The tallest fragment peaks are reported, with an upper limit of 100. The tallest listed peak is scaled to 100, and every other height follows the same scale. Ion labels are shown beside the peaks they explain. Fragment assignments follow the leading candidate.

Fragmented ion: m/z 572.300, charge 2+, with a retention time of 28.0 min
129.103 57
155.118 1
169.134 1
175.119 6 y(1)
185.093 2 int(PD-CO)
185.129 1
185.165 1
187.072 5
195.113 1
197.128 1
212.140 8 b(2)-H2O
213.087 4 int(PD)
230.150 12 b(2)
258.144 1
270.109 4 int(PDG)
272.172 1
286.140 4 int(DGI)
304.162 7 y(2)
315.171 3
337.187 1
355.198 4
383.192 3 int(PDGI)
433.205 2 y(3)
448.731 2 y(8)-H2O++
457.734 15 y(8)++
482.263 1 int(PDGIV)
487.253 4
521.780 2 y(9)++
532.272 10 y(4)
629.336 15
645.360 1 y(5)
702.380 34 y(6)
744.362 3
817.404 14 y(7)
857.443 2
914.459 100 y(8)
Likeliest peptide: TKPDGIVEER
How sure: 90%
Competing matches: nothing close
Mods: none
Calculated mass: 1142.5932 Da
Intensity explained: 69%
Bonds covered: 9 of 9
Precursor neutral mass: 1142.585 Da
Stretches of unproven order: none

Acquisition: The sample comes from Homo sapiens. Fragmentation by HCD.